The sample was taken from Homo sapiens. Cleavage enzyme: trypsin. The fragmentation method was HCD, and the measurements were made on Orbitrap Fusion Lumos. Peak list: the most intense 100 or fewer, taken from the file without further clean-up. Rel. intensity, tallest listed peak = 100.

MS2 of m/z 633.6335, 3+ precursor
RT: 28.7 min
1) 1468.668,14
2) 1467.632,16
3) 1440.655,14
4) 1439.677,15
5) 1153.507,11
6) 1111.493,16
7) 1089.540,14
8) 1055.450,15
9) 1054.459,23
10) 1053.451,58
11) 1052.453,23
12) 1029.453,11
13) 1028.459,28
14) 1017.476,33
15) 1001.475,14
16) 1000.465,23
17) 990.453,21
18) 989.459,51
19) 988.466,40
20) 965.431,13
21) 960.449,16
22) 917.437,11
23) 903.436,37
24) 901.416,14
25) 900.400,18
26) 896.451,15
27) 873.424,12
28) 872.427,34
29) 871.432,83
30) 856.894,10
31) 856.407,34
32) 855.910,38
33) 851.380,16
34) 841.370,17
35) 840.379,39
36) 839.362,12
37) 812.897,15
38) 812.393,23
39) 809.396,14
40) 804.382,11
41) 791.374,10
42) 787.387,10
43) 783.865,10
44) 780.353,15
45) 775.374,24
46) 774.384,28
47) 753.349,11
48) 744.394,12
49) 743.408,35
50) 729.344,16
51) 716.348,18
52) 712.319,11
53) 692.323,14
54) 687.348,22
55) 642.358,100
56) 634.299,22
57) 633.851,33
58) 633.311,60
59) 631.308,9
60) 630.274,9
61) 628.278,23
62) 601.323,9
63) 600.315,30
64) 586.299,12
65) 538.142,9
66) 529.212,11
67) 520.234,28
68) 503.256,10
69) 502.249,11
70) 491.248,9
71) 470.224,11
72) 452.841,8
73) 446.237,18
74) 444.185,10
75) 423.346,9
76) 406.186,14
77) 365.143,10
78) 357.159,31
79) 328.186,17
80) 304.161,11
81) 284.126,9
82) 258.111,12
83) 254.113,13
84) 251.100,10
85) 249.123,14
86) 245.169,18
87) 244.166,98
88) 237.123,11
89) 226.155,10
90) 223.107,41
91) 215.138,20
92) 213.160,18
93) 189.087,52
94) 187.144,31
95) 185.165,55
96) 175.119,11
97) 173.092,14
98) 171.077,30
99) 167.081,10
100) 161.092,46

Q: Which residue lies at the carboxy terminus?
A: Lysine [K].

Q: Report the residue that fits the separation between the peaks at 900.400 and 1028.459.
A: They sit 128.059 apart, and that matches glutamine (Q) (residue mass 128.059).

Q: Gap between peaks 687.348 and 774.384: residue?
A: Difference 87.036, in line with serine (S) (residue mass 87.032).

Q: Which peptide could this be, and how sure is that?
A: STSGPRPGC(cam)QPSSPC(cam)VPK
Confidence in the match: 99%

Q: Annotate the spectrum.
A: a2 = 161.09 | b2-H2O = 171.08 | b2 = 189.09 | y2-H2O = 226.16 | y2 = 244.17 | y2 iso1 = 245.17 | b3-H2O = 258.11 | int. PC(cam)V = 357.16 | y9-H2O(2+) = 491.25 | b6 = 586.30 | y5 = 600.32 | y5 iso1 = 601.32 | int. PSSPC(cam)V = 628.28 | y6 = 687.35 | y7 = 774.38 | y14-NH3(2+) = 775.37 | y15(2+) = 812.39 | y15(2+) iso1 = 812.90 | y16(2+) = 855.91 | y16(2+) iso1 = 856.41 | y8 = 871.43 | b9 = 900.40 | a10 = 1000.47 | a10 iso1 = 1001.48 | b10 = 1028.46 | b10 iso1 = 1029.45

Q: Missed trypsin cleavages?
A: No.

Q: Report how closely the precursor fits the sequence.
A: From the calculated m/z, 633.6331, an error of +0.6 ppm follows.

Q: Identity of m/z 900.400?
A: m/z 900.400 represents b9, namely the first 9 residues (STSGPRPGC), charge 1+.